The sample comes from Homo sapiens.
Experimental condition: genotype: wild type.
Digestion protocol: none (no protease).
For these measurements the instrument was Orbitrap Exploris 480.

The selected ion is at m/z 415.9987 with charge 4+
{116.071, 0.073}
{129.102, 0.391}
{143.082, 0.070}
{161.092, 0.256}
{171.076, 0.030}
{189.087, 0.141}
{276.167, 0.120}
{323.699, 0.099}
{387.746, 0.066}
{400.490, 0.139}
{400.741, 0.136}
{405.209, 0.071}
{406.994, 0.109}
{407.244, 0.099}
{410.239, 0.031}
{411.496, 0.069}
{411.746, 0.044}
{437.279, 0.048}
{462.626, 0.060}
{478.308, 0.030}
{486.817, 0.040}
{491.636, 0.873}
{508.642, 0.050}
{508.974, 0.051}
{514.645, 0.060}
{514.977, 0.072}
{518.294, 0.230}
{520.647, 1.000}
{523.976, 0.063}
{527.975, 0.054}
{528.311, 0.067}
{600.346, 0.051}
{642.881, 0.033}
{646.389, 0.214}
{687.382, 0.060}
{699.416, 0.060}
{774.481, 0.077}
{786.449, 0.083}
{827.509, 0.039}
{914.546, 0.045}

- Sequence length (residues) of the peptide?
  Residue count: 15.

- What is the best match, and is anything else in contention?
  * TSSSRAVVVKKIETR (confidence 0.99)

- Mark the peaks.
  276.167 (y2 +TR), 405.209 (y3 +E), 518.294 (y4 +I), 646.389 (y5 +K), 323.699 (y5 2+), 774.481 (y6 +K), 387.746 (y6 2+), 437.279 (y7 2+ +V), 486.817 (y8 2+ +V), 462.626 (y12 3+), 491.636 (y13 3+ +S), 520.647 (y14 3+ +S), 189.087 (b2 +TS), 171.076 (b2-H2O), 161.092 (a2), 411.496 (parent-H2O 4+), 411.746 (parent-NH3 4+)

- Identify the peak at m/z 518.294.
  mz=518.294; ion=y4; description=the last 4 residues (IETR), charge 1+

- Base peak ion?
  It is y14 3+ at m/z 520.647: the last 14 residues (SSSRAVVVKKIETR), charge 3+.

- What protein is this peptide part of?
  Keratin, type II cytoskeletal 8 (KRT8, P05787), residues 455 to 469.